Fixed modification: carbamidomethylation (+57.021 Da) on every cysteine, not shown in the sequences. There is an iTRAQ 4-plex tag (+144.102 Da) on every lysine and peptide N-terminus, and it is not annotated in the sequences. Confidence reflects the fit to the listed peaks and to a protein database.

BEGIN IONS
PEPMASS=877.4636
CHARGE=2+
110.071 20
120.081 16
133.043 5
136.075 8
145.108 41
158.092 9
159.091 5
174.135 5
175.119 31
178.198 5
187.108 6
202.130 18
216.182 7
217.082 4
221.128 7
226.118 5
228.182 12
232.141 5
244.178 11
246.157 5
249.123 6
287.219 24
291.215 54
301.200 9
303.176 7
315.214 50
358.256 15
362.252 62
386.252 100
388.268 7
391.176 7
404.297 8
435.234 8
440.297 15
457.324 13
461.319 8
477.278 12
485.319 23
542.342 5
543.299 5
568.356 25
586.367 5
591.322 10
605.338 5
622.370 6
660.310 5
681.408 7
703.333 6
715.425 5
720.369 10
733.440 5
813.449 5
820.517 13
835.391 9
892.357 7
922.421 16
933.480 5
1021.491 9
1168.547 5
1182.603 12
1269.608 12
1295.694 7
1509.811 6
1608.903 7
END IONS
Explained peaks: 291.215 y1 | 362.252 y2 | 477.278 y3 | 591.322 y4 | 720.369 y5 | 835.391 y6 | 922.421 y7 | 1021.491 y8 | 1269.608 y10 | 202.130 b1 | 315.214 b2 | 386.252 b3 | 485.319 b4 | 586.367 b5 | 733.440 b6 | 703.333 y5-NH3 | 568.356 b5-H2O | 715.425 b6-H2O | 174.135 a1 | 287.219 a2 | 358.256 a3 | 457.324 a4 | 187.108 internal VS | 221.128 internal TF-CO | 249.123 internal TF | 120.081 immonium F | 145.108 intact tag
Shortlist:
- GLAVTFVSDENDAK, probability 99%
Elemental formula: C71[13C]6H124N18[15N]2O26
Cleavages seen: 13 of 13
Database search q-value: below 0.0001
Protein's organism: Mus musculus

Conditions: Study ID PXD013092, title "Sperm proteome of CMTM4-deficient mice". The sample was taken from Mus musculus. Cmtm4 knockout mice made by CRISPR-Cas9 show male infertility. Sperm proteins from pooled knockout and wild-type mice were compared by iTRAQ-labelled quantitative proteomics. Sample conditions: material: sperm; itraq mix: Cmtm4 knockout and wild type. Protein cleavage by trypsin. MS instrument: Q Exactive.